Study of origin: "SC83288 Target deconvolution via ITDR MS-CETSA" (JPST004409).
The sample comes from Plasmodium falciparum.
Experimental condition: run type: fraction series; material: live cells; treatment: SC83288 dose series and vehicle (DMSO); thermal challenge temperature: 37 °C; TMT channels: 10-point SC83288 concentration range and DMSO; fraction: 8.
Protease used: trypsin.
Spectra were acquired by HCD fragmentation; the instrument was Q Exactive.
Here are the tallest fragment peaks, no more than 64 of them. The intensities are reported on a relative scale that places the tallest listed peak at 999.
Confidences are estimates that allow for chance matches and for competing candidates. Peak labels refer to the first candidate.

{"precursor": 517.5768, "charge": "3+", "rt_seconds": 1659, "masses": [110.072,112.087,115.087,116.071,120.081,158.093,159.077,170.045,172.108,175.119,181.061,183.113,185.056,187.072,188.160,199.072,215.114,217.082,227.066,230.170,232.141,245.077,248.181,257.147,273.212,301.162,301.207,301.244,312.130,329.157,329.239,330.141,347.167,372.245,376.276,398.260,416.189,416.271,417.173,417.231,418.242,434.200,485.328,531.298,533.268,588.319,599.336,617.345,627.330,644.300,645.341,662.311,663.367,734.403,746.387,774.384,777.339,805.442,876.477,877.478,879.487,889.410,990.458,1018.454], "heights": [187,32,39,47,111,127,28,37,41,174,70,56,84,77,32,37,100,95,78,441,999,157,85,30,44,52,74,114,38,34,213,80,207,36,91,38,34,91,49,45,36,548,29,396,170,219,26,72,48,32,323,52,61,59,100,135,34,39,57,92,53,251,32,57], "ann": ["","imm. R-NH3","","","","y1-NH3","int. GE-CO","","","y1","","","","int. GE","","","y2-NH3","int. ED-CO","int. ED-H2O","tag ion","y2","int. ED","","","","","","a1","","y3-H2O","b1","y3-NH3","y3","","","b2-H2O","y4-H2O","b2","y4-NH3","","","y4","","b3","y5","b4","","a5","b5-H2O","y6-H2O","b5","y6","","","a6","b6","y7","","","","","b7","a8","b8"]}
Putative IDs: {"[+229.1629]-VSN[+0.9840]GGEDEVSN[+0.9840]GR": 0.99}
Formula: C58[13C]4H100N17[15N]O28
Calculated mass: 1549.7059 Da
Error: +1.7 ppm
Backbone bonds with an ion: 12 of 12
Protein: S-antigen protein (PF10_0343, Q03400)
Organism: Plasmodium falciparum
Order taken from the database: none